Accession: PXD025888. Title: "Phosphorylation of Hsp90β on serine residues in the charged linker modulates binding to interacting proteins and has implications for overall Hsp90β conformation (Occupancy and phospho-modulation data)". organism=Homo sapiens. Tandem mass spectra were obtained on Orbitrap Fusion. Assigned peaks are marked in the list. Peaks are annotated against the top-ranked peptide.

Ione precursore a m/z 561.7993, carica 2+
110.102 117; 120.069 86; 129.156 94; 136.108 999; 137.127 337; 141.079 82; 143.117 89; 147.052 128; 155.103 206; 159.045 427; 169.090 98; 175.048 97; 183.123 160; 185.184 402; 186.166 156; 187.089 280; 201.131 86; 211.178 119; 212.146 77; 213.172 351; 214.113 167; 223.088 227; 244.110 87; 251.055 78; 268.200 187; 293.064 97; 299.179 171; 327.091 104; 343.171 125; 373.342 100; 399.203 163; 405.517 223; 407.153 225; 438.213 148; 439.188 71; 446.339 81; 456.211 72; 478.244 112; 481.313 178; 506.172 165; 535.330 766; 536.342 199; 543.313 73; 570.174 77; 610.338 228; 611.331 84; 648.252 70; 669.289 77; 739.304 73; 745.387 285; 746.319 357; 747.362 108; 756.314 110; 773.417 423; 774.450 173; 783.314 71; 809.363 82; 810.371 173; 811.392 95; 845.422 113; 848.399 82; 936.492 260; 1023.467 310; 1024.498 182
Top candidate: unidentified
Observed mass: 1121.584 Da